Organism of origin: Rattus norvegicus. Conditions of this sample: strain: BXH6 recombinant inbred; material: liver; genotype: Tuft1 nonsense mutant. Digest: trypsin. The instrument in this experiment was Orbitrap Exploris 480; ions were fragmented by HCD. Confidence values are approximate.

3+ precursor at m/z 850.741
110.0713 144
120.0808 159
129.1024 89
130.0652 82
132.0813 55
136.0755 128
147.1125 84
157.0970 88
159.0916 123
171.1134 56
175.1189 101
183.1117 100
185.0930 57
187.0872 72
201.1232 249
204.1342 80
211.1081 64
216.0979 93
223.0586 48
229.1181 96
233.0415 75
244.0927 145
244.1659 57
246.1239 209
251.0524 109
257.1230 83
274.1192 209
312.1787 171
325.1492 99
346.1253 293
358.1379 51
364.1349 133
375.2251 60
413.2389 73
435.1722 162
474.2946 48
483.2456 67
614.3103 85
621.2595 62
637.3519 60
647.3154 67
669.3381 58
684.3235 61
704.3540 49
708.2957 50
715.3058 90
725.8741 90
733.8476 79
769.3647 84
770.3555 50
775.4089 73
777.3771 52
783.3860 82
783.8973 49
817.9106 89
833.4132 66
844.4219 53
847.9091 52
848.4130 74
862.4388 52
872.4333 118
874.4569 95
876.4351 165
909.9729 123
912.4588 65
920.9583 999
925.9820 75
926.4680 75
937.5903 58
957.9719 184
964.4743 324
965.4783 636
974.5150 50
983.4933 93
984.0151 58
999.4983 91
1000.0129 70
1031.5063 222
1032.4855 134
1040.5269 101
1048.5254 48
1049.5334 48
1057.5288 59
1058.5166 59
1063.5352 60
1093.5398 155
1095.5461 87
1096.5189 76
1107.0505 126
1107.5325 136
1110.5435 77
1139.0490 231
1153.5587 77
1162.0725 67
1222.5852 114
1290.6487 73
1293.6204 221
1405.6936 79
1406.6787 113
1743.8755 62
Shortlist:
- SWSQFYSDVLGRPTTLTEM[Oxidation]MGK - uncertain
- SWSQFYSDVLGRPTTLTEMM[Oxidation]GK - uncertain
Protein's organism: Rattus norvegicus
Annotated peaks, assuming the first: 147.1125 y1; 204.1342 y2; 669.3381 y12++; 725.8741 y13++; 775.4089 y14++; 876.4351 y16++; 957.9719 y17++; 1031.5063 y18++; 1139.0490 y20++; 274.1192 b2; 129.1024 y1-H2O; 862.4388 y8-CH4SO; 1107.0505 y20-CH4SO++; 246.1239 a2; 120.0808 imm. F; 136.0755 imm. Y; 159.0916 imm. W